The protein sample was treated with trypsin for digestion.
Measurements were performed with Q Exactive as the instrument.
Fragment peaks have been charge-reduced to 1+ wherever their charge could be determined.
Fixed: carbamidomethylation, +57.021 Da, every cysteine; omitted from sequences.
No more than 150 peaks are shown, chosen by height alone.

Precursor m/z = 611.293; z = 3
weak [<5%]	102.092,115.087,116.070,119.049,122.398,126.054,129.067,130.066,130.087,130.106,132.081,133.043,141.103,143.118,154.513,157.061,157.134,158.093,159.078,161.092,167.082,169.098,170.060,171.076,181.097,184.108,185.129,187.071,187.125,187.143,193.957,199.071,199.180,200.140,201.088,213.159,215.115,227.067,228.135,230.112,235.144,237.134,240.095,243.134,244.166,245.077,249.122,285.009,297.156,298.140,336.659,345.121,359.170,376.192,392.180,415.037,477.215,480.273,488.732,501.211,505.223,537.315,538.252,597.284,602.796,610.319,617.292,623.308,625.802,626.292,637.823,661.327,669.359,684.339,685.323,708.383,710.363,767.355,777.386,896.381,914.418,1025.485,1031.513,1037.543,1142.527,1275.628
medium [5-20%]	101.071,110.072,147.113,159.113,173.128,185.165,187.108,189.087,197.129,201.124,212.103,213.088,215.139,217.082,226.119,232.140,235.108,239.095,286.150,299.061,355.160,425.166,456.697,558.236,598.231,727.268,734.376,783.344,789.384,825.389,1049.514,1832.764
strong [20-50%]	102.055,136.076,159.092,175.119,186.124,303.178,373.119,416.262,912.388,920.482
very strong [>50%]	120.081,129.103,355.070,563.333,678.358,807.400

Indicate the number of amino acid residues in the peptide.
The peptide is 16 residues long.

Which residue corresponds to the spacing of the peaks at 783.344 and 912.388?
That is a gap of 129.044, so it matches glutamate (E) (residue mass 129.043).

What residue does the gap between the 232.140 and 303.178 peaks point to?
The residue mass of alanine (A) is 71.037, which matches the gap of 71.038.

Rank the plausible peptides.
GKPDCPQEIEDFLAGR
Confidence: confident, 99%

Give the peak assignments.
ion	m/z
y1	175.119
y2	232.140
y3	303.178
y4	416.262
y5	563.333
y6	678.358
y7	807.400
y8	920.482
y11(2+)	637.823
b2	186.124
b5	558.236
b7	783.344
b7(2+)	392.180
b8	912.388
b8(2+)	456.697
y1-NH3	158.093
y2-NH3	215.115
y3-NH3	286.150
y6-NH3	661.327
y7-H2O	789.384
y9-H2O	1031.513
b2-NH3	169.098
internal AG	129.067
internal LA-CO	157.134
internal LA	185.129
internal PD	213.088
internal EI-CO	215.139
internal ED-CO	217.082
internal PQ	226.119
internal ED-H2O	227.067
internal EI	243.134
internal ED	245.077
internal PQE	355.160
internal PDC	373.119
internal KPDC	501.211
internal PDCPQ	598.231
internal PDCPQE	727.268
imm Q	101.071
imm E	102.055
imm F	120.081
imm C(cam)	133.043
b2 isotope	187.125

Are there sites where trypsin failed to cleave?
No missed sites.

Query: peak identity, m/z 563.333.
The peak at m/z 563.333 comes from y5, that is, the last 5 residues (FLAGR), charge 1+.

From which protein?
C-CAP/cofactor C-like domain-containing protein (Tb10.61.2870, Q388J8), residues 338 to 353.

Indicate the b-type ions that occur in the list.
b2, b5, b7 and b8.